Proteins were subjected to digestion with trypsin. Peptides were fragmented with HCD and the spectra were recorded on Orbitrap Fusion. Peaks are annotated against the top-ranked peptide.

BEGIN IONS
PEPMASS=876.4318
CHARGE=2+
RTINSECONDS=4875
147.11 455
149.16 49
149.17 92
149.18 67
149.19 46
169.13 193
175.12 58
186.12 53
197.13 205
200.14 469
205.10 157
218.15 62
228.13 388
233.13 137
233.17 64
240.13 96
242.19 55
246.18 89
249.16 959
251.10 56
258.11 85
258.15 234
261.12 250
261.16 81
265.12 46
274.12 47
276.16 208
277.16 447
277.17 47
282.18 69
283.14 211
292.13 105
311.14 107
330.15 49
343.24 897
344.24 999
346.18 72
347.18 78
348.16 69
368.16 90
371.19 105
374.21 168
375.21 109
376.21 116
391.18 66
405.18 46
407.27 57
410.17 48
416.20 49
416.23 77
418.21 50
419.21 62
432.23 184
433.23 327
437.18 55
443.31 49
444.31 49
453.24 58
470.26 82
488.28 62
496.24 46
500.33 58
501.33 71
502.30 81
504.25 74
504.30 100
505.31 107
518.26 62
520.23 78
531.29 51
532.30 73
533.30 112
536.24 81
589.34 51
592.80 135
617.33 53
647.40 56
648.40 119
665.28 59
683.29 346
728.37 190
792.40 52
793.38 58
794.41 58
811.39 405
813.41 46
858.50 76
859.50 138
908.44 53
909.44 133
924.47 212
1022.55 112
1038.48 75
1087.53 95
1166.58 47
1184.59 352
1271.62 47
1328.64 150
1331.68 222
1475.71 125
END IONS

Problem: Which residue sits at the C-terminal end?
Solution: K, lysine.

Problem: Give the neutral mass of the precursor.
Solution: 1750.849 Da, found by subtracting 1.00728 from the m/z and multiplying the difference by 2.

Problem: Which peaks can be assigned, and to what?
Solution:
y1 147.11
y2 276.16
y3 391.18
y4 520.23
y5 683.29
y6 811.39
y7 924.47
y8 1087.53
y9 1184.59
y9^2 592.80
y10 1271.62
y11 1328.64
y12 1475.71
b2 277.16
y2-H2O 258.15
y5-H2O 665.28
y9-H2O 1166.58
a2 249.16
int(FGS-H2O) 274.12
int(FGS) 292.13
int(SPY-H2O) 330.15
int(SPY) 348.16
int(YFG) 368.16
int(PYI) 374.21
int(GSPY) 405.18
int(PYIK) 502.30
int(KYED) 536.24
int(PYIKYE) 794.41

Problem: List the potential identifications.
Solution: IYFGSPYIKYEDEK
Certainty: 0.99

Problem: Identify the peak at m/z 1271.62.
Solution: That's y10 at m/z 1271.62, in other words the last 10 residues (SPYIKYEDEK), charge 1+.

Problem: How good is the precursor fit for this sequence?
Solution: +2.1 ppm, based on a calculated m/z of 876.4300.

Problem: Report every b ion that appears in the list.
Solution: b2.

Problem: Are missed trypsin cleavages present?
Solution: n = 1; after K9.